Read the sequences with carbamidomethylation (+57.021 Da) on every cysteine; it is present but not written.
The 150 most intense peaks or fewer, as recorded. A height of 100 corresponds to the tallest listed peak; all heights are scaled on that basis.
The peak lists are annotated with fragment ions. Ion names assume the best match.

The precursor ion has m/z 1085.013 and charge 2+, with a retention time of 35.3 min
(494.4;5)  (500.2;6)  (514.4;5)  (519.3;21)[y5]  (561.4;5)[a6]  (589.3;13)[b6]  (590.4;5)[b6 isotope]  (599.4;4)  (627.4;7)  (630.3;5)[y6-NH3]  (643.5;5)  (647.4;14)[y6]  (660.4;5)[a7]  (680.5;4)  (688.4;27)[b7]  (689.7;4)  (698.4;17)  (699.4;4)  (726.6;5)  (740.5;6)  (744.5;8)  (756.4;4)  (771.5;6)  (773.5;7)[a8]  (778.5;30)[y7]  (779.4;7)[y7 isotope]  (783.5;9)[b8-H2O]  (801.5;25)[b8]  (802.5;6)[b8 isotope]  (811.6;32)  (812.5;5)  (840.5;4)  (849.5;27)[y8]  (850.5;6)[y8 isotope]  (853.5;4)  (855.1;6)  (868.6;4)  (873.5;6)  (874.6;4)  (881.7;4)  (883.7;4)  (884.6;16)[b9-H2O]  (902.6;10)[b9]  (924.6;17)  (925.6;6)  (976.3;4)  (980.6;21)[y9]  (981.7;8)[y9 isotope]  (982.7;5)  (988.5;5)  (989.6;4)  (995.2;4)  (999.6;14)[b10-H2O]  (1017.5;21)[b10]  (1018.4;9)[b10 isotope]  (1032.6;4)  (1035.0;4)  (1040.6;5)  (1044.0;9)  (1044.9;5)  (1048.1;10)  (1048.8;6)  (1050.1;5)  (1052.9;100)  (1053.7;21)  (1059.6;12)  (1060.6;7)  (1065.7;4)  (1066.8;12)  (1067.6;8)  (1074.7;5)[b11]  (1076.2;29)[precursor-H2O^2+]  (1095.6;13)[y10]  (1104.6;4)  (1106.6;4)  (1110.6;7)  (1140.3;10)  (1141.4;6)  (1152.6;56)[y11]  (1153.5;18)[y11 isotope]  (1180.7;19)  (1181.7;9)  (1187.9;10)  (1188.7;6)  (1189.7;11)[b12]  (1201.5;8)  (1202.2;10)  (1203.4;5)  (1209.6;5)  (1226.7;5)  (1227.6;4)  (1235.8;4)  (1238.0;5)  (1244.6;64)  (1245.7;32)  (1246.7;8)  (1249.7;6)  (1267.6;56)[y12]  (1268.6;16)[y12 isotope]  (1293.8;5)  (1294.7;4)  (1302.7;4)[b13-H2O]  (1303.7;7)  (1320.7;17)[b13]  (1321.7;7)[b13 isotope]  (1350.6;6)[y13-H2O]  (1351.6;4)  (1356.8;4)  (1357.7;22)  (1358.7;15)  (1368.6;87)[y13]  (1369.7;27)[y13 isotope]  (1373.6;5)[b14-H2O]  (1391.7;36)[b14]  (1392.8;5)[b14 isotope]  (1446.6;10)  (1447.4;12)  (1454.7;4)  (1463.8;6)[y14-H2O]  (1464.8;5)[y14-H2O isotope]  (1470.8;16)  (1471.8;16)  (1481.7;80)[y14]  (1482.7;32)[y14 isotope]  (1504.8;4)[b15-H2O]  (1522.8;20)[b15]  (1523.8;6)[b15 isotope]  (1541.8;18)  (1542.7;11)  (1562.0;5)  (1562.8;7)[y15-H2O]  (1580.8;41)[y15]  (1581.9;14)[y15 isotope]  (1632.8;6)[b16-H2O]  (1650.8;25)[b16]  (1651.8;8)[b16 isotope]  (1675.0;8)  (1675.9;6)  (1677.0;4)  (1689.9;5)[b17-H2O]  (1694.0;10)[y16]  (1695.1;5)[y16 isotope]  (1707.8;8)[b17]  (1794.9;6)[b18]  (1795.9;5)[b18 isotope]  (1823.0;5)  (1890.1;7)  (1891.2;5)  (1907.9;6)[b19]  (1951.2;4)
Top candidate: AFGAEIVLTDGDMAMQGSIDK - 0.99
Molecular formula: C92H149N23O33S2
Bond coverage: 15 of 20
Measured neutral mass: 2168.011 Da

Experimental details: Sample: Eubacterium limosum. Recorded for this sample: strain: ATCC 8486; material: cells; medium: defined medium with 50 mM proline betaine; treatment: growth substrate proline betaine. Cleaved with trypsin. For these measurements the instrument was Orbitrap Fusion. Fragment m/z values are accurate only to about 0.5.